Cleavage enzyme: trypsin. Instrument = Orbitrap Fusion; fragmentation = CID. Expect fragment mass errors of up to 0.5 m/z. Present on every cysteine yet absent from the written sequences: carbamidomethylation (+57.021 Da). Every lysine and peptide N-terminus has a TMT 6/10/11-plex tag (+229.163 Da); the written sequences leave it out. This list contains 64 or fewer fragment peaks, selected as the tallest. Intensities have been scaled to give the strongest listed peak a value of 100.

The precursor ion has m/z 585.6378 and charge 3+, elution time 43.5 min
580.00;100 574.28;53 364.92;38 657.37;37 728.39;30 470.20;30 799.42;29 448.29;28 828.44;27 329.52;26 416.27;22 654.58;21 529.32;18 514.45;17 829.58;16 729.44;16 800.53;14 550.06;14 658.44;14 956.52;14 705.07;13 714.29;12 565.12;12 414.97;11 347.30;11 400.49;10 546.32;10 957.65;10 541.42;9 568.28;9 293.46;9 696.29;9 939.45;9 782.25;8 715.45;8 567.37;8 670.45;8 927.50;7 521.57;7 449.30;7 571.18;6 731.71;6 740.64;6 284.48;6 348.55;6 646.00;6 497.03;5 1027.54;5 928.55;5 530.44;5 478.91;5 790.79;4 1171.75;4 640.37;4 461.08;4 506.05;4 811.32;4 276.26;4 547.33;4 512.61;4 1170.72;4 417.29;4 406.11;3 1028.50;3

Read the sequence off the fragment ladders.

For the precursor at m/z 585.6378 in charge state 3+, the neutral mass is 1753.892 Da.

y ions, from the C-terminus, starting at water plus a proton (19.018):
y2 276.26: +257.24 = possibly A + W, or C(+57.02) + P, or E + Q, or R + T
y3 347.30: +71.04 = A
y4 448.29: +100.99 = T
y6 714.29: +266.00 = possibly E + H
y7 828.44: +114.15 = N
y8 956.52: +128.08 = Q
y9 1027.54: +71.02 = A
What remains between the final y ion and the whole peptide (MH+)? 727.36 = residues left unassigned

In the b series, reading runs from the N-terminus and begins at a proton (1.007):
b(n) 416.27: +415.26 = possibly W, or A + D, or E + G, or S + V, after taking off the terminal +229.16
b(n) 529.32: +113.05 = L/I
b(n) 657.37: +128.05 = Q
b(n) 728.39: +71.02 = A
b(n) 799.42: +71.03 = A
b(n) 927.50: +128.08 = Q
b(n) 1170.72: +243.22 = possibly D + Q, or E + N, or G + W, or R + S

Joining the ladders at b 1170.72 and y 714.29: 129.10 = E
Joining the ladders at b 1170.72 and y 448.29: 136.90 = H

That gives (415.26 Da)LQAAQNEHTA(257.24 Da); these steps do not settle the rest. I and L are not distinguished.

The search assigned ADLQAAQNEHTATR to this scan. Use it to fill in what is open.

415.26: [TMT6plex]-AD, 415.227 by calculation
257.24: TR, 257.149 by calculation
Total: 1753.891 Da calculated, 1753.892 Da from the precursor.

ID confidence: near certain
Annotation:
precursor-18^3: 580.00
b5^2: 364.92
b4: 657.37
b5: 728.39
b6: 799.42
y4: 448.29
y7: 828.44
b2: 416.27
b10^2: 654.58
b3: 529.32
y9^2: 514.45
y7 iso1: 829.58
b5 iso1: 729.44
b6 iso1: 800.53
y10^2: 550.06
b4 iso1: 658.44
y8: 956.52
b11^2: 705.07
y6: 714.29
y7^2: 414.97
y3: 347.30
b6^2: 400.49
y8 iso1: 957.65
y5-17: 568.28
y5^2: 293.46
y8-17: 939.45
y5-18: 567.37
y12^2: 670.45
b7: 927.50
y4 iso1: 449.30
b12^2: 740.64
y9: 1027.54
b7 iso1: 928.55
b3 iso1: 530.44
y8^2: 478.91
b4-17: 640.37
y2: 276.26
b9: 1170.72
b2 iso1: 417.29
y9 iso1: 1028.50